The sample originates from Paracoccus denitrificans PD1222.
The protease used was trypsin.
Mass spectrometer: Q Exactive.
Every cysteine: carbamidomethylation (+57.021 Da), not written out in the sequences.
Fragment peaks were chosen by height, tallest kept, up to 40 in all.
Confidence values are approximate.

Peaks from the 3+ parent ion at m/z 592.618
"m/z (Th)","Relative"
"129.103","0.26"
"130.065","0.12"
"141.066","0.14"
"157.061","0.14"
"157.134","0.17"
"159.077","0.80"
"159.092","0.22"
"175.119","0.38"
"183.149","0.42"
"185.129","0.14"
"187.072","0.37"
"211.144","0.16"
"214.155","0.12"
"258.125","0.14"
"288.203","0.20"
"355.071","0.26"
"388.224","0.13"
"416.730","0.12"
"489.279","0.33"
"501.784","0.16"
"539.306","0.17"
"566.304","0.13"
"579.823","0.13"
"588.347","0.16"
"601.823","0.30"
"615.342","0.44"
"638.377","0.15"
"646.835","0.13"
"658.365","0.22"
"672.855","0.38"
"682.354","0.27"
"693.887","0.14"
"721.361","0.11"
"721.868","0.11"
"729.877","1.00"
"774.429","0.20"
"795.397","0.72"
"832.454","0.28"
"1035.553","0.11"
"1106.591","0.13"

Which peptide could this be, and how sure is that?
DAMNDALRDWVTNVR
Match confidence: fairly confident, 90%
Lower-ranked matches: nothing close

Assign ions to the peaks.
175.119 -> y1 +R; 489.279 -> y4 +TNV; 588.347 -> y5 +V; 774.429 -> y6 +W; 579.823 -> y9^2+ +LRD; 615.342 -> y10^2+ +A; 672.855 -> y11^2+ +D; 729.877 -> y12^2+ +N; 795.397 -> y13^2+ +M; 187.072 -> b2 +DA; 721.361 -> y12-NH3^2+; 159.077 -> a2; 157.134 -> internal AL-CO; 185.129 -> internal AL; 159.092 -> W immonium; 721.868 -> y12-NH3^2+ 13C

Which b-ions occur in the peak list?
b2.

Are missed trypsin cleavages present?
Total missed: 1 (after R8).